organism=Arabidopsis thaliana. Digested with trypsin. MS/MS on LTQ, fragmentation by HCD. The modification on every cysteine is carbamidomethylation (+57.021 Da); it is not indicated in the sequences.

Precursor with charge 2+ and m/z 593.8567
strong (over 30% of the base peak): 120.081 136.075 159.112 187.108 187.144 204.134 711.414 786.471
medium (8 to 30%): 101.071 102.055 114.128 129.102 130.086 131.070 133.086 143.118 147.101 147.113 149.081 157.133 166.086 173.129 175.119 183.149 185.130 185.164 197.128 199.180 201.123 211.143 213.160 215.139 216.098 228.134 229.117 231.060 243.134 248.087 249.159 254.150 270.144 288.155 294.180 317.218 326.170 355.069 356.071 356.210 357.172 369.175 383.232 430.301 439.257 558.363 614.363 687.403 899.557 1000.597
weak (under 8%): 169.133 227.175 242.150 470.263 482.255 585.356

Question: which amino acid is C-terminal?
K (lysine).

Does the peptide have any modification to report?
No.

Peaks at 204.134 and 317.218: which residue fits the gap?
The step is 113.084; leucine or isoleucine (L/I) has residue mass 113.084 and matches it.

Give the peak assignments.
* 101.071 = immonium Q
* 102.055 = immonium E
* 129.102 = y(1)-H2O
* 130.086 = y(1)-NH3
* 147.113 = y(1)
* 159.112 = a(2)
* 187.108 = b(2)
* 204.134 = y(2)
* 270.144 = b(3)-H2O
* 288.155 = b(3)
* 317.218 = y(3)
* 383.232 = b(4)-H2O
* 430.301 = y(4)
* 470.263 = internal LVEQ
* 558.363 = y(5)
* 687.403 = y(6)
* 786.471 = y(7)
* 899.557 = y(8)
* 1000.597 = y(9)

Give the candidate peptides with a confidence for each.
SVTLVEQLLGK [high]

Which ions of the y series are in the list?
y1, y2, y3, y4, y5, y6, y7, y8 and y9.

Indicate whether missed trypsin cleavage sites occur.
None present.

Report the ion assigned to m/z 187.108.
The ion at m/z 187.108 is b(2), corresponding to the first 2 residues (SV), charge 1+.